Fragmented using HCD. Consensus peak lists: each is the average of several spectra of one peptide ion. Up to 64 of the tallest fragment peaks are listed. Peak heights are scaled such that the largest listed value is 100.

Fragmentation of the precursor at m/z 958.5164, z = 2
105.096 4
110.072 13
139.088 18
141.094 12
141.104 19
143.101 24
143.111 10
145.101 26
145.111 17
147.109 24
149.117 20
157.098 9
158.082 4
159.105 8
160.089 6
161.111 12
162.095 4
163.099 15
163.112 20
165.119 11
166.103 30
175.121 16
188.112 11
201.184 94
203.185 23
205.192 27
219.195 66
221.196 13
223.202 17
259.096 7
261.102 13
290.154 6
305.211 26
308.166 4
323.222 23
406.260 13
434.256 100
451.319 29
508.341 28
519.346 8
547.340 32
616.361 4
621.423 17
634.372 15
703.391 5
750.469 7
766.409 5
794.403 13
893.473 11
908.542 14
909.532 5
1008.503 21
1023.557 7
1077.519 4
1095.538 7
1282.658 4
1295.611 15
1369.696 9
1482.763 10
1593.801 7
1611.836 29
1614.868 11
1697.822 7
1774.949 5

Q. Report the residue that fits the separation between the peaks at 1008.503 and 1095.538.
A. A gap of 87.035 fits serine (S), residue mass 87.032.

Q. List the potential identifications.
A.
- [+304.2054]-EISC[+57.0215]VDSAELGK[+304.2054] (prob. 0.99)

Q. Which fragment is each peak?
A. 451.319 y1 +K[+304.2054], 508.341 y2 +G, 621.423 y3 +L, 750.469 y4 +E, 908.542 y6 +SA, 1023.557 y7 +D, 1282.658 y9 +C[+57.0215]V, 1369.696 y10 +S, 434.256 b1 +[+304.2054]-E, 547.340 b2 +I, 634.372 b3 +S, 794.403 b4 +C[+57.0215], 893.473 b5 +V, 1008.503 b6 +D, 1095.538 b7 +S, 1295.611 b9 +AE, 616.361 b3-H2O, 1077.519 b7-H2O, 406.260 a1, 519.346 a2, 766.409 a4, 305.211 intact tag, 909.532 y6 iso1